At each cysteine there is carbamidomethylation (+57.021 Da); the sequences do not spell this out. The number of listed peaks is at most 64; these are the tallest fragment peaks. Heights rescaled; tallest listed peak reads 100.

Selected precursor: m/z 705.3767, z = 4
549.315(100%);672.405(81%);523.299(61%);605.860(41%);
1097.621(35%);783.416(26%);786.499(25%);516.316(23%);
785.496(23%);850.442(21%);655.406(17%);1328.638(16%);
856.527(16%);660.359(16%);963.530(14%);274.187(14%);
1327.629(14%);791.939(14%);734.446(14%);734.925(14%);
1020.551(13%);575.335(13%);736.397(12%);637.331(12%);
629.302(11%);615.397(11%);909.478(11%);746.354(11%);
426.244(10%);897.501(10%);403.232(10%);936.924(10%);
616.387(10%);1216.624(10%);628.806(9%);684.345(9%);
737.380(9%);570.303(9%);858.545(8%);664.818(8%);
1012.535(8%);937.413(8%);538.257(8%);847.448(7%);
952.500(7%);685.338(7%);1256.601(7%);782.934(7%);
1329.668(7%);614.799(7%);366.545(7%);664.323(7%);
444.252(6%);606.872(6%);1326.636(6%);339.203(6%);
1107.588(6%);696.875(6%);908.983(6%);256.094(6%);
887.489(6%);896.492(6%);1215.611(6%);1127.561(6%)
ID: LDTAHVVNLGSEDGTVIPLGAVHPPPGR, probability 99%
Matched intensity: 48%
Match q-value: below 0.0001
Stretches of unproven order: L1-H5, D13-V16, P18-L19, G20-V22, P25-R28
Ion assignments: 426.244 (y4), 523.299 (y5), 660.359 (y6), 887.489 (y9), 444.252 (y9(2+)), 1097.621 (y11), 549.315 (y11(2+)), 366.545 (y11(3+)), 605.860 (y12(2+)), 791.939 (y16(2+)), 538.257 (b5), 637.331 (b6), 736.397 (b7), 850.442 (b8), 963.530 (b9), 1020.551 (b10), 1107.588 (b11), 782.934 (y16-H2O(2+)), 783.416 (y16-NH3(2+)), 847.448 (y17-H2O(2+)), 746.354 (b15-H2O(2+)), 339.203 (int PLGA), 575.335 (int PLGAVH)
Further peaks fit a co-eluting peptide: GREVQGGVLDDEALGVIEVR, 3+, precursor 704.37. Ions: 274.187 (y2), 403.232 (y3), 516.316 (y4), 570.303 (b5), 672.405 (y6), 684.345 (b7), 856.527 (y8), 896.492 (b9), 1326.636 (b13)

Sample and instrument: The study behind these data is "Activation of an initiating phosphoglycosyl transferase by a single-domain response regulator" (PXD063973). Species of origin: Myxococcus xanthus DK 1622. Conditions of this sample: strain: DK1622 background; material: cells. Proteins were subjected to digestion with trypsin. The instrument in this experiment was Orbitrap Exploris 480; ions were fragmented by HCD.